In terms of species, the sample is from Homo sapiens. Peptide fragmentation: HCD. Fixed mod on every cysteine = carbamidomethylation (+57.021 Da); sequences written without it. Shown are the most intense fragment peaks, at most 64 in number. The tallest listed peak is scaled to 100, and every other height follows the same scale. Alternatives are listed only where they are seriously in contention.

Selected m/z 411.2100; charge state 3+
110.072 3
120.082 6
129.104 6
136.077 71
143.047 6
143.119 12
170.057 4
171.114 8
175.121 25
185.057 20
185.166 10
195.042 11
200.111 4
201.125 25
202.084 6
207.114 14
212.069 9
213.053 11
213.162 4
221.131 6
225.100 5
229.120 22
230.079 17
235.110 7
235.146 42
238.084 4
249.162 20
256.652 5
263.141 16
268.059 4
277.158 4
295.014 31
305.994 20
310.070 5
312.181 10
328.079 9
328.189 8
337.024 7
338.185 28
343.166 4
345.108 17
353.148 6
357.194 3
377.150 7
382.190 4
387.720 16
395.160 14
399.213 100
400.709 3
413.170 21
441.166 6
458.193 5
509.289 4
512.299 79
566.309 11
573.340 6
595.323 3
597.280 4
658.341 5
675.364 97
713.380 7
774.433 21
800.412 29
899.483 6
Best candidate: DNDLVYISHR - 99%
Chemical formula: C53H82N16O18
Calculated mass: 1230.5993 Da
Mass error: +7.2 ppm
Matched intensity: 71%
Backbone bonds with an ion: 8 of 9
Measured neutral mass: 1230.608 Da
Labelled peaks: 175.121: y1; 312.181: y2; 399.213: y3; 200.111: y3^2; 512.299: y4; 256.652: y4^2; 675.364: y5; 338.185: y5^2; 774.433: y6; 387.720: y6^2; 230.079: b2; 345.108: b3; 458.193: b4; 382.190: y3-17; 658.341: y5-17; 212.069: b2-18; 213.053: b2-17; 328.079: b3-17; 441.166: b4-17; 202.084: a2; 185.166: internal LV-28; 201.125: internal IS; 213.162: internal LV; 225.100: internal SH; 229.120: internal DL; 235.146: internal VY-28; 249.162: internal YI-28; 263.141: internal VY; 277.158: internal YI; 328.189: internal DLV; 343.166: internal NDL; 110.072: imm H; 136.077: imm Y